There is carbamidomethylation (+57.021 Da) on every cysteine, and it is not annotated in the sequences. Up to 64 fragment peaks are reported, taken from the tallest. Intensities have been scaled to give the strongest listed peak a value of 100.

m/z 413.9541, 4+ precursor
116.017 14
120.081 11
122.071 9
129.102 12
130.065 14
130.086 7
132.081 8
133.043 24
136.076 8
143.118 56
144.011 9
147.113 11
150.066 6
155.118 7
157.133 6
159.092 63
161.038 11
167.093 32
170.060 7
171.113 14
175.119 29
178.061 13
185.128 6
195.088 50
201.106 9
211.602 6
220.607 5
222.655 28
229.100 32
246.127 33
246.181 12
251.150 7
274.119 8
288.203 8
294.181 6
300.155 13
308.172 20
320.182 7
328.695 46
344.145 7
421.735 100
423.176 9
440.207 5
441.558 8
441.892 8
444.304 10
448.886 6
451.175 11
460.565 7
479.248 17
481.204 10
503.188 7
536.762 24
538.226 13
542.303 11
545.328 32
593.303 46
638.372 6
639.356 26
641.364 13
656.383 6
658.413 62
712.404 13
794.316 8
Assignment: CLGHLDDWPDRLR, probability 0.99
PTMs: only the fixed ones; Formula: C71H109N23O21S; Calculated mass: 1651.7889 Da; Matched intensity: 63%; Source protein: Glycogen debranching enzyme (agla, A0A8C4DB78); Protein's organism: Dicentrarchus labrax; Observed mass: 1651.787 Da
Peak assignments: 133.043 is a1, 143.118 is internal LG-CO, 159.092 is imm. W, 167.093 is internal GH-CO, 171.113 is internal LG, 175.119 is y1, 195.088 is internal GH, 222.655 is y3++, 246.127 is a2, 251.150 is internal HL, 274.119 is b2, 288.203 is y2, 308.172 is internal LGH, 320.182 is y5-NH3++, 328.695 is y5++, 344.145 is internal LDD, 421.735 is y6++, 441.558 is y10+++, 441.892 is y10+++ isotope, 444.304 is y3, 460.565 is y11+++, 479.248 is y7++, 481.204 is internal HLDD, 536.762 is y8++, 542.303 is y4-NH3, 593.303 is y9++, 638.372 is y5-H2O, 639.356 is y5-NH3, 656.383 is y5

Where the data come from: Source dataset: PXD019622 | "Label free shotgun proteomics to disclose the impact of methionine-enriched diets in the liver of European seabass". The sample was prepared from Dicentrarchus labrax. Sample details: material: liver; time: 85 days of feeding. Protease used: trypsin. MS instrument: Q Exactive.